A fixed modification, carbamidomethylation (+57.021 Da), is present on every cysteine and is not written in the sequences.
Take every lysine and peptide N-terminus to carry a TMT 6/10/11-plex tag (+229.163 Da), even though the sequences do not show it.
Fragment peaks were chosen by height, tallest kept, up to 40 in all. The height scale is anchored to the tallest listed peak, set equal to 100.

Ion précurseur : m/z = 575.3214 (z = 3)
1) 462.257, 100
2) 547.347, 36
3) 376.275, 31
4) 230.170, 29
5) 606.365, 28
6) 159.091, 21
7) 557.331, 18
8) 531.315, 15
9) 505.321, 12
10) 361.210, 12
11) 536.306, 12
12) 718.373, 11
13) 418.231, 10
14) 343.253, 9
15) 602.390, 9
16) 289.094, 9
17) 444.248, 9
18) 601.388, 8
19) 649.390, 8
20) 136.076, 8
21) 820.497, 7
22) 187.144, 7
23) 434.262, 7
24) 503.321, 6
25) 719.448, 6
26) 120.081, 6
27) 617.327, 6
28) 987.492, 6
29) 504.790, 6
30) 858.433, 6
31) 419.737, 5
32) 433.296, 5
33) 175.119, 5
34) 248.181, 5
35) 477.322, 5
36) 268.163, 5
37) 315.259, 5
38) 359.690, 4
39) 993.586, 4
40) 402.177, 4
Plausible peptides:
1. ICNTWTITEK (99%)
Formula: C71[13C]8H128N16[15N]2O22S | Theoretical neutral mass: 1722.9380 Da | Precursor error: +2.5 ppm | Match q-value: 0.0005 | Order taken from the database: C2-N3
Annotated peaks: 159.091: W immonium, 230.170: tag ion, 315.259: a1, 343.253: b1, 376.275: y1, 402.177: internal NTW, 505.321: y2, 606.365: y3, 617.327: b3, 718.373: b4, 719.448: y4, 820.497: y5, 987.492: b6-H2O

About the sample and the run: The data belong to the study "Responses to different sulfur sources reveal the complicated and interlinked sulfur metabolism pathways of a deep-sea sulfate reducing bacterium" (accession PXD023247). This one is from Oceanidesulfovibrio marinus. Sample details: run type: fraction series; strain: CS1; material: cells. The digest was prepared with trypsin. Run on Q Exactive Plus, fragmented with HCD.